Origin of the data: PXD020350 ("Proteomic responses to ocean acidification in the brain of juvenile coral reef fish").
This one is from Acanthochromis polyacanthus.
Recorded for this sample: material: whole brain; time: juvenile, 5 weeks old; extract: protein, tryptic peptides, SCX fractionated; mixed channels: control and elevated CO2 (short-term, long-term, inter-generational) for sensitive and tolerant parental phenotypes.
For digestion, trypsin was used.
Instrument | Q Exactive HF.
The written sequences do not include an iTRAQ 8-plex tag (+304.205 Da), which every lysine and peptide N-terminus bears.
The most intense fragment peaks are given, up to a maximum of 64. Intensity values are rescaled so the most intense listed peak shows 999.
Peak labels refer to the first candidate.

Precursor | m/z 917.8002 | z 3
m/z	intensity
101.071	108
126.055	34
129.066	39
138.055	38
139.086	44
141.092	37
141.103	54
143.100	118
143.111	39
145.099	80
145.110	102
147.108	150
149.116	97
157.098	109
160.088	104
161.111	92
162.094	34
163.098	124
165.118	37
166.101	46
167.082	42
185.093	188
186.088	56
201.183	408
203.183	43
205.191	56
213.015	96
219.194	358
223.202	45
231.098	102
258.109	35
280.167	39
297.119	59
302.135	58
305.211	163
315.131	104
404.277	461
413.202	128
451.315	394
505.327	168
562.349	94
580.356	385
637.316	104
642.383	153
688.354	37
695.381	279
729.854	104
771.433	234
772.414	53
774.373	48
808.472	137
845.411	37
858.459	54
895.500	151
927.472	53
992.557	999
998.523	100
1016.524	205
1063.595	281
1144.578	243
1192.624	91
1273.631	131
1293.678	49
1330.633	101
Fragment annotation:
y1+ +K	451.32
y2+ +E	580.36
y3+ +D	695.38
y4+ +L	808.47
y5+ +S	895.50
y6+ +P	992.56
y7+ +A	1063.60
y8+ +E	1192.62
y9+ +T	1293.68
b1+ +V	404.28
b2+ +T	505.33
b3+ +H	642.38
b4+ +E	771.43
b5+ +S	858.46
b7+ +SA	1016.52
b8+ +Q	1144.58
b9+ +E	1273.63
b9++	637.32
b10+ +G	1330.63
b11++ +Q	729.85
y2-H2O+	562.35
b6-H2O+	927.47
b7-H2O+	998.52
PS-CO internal	157.10
PS-H2O internal	167.08
PS internal	185.09
GQ internal	186.09
TE internal	231.10
QE internal	258.11
TEA internal	302.14
PSLD internal	413.20
Q immonium	101.07
intact tag	305.21
Proposed peptide: VTHESSAQEGQTEAPSLDEK, probability 0.99
Elemental formula: C101[13C]14H187N31[15N]2O44
Precursor error: -1.2 ppm
Intensity explained: 69%
Cleavages seen: 18 of 19
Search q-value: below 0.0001
Order not shown by the fragments: S6-A7